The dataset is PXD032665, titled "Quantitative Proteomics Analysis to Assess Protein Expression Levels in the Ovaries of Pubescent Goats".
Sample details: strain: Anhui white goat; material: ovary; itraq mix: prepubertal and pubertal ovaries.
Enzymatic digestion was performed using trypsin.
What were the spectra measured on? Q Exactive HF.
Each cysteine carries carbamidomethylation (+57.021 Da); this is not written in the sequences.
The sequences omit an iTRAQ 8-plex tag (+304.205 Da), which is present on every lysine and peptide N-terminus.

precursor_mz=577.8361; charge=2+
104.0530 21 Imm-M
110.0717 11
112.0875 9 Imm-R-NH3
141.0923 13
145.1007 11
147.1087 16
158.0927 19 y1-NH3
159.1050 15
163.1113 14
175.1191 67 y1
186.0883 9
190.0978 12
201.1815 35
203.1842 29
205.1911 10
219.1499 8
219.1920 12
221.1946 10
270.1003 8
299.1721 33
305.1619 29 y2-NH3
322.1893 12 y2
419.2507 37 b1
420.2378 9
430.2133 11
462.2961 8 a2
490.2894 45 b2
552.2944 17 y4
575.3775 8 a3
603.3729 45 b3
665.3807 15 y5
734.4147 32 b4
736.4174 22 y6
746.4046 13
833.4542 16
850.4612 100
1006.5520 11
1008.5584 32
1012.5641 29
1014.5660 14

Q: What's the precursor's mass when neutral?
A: 1153.658 Da, obtained as 2 × (m/z − 1.00728).

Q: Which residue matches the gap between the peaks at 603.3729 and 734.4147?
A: Gap: 131.0418 | Match: methionine (M) | Residue mass: 131.0405

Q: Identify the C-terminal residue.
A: That is arginine (R).

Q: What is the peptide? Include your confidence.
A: NALMVFR (prob. 99%)

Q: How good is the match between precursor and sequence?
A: We calculate m/z 577.8365, so the error is -0.7 ppm.